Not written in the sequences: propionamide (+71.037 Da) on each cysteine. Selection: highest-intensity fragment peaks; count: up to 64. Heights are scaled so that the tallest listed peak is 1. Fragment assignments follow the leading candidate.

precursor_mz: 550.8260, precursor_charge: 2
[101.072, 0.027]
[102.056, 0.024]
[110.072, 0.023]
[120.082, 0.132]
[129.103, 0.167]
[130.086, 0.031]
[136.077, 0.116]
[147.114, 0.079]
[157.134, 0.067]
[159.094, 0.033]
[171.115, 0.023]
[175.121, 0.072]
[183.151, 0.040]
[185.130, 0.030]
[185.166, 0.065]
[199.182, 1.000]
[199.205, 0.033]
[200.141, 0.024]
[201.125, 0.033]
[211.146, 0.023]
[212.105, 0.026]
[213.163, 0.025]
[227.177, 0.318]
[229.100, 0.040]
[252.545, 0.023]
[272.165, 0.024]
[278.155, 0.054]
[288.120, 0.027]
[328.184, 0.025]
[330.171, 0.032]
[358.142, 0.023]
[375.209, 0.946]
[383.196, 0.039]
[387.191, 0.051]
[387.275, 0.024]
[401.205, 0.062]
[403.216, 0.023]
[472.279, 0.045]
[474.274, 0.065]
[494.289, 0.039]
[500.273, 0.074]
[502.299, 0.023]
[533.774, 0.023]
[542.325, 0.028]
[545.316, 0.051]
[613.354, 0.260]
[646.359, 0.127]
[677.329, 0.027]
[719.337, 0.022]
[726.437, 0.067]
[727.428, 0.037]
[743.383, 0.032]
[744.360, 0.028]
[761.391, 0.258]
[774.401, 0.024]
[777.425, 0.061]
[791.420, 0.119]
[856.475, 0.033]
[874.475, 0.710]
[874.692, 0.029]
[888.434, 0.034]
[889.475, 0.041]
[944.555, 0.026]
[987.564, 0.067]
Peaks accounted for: y1 +K (147.11) | y2 +M (278.16) | y3 +P (375.21) | y4 +V (474.27) | y5 +A (545.32) | y6 +T (646.36) | y7 +D (761.39) | y8 +L (874.48) | y9 +I (987.56) | y9++ (494.29) | b2 +LI (227.18) | b7 (726.44) | y1-H2O (129.10) | y1-NH3 (130.09) | y7-H2O (743.38) | y7-NH3 (744.36) | a2 (199.18) | AV internal (171.12) | PM internal (229.10) | DTA internal (288.12) | LDT internal (330.17) | DTAV internal (387.19) | LDTA internal (401.21)
Proposed sequence: LILDTAVPMK
Confidence in the match: 99%
Other possibilities: n/a
Modifications: none
Theoretical neutral mass: 1099.6311 Da
Precursor mass error: +5.7 ppm
Explained intensity: 69%
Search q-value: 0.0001
Observed mass: 1099.637 Da
Residues whose order the peaks leave open: none

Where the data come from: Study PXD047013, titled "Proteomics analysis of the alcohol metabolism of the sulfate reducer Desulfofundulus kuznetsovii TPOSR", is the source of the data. Sample origin: Desulfofundulus sp. TPOSR. Recorded for this sample: strain: TPOSR (DSM 110707); genome: GCF_011393055.1; material: cells; treatment: lactate (20 mM) as electron donor; time: mid-exponential phase. The digesting enzyme was trypsin. Instrument = Orbitrap Exploris 480; fragmentation = HCD.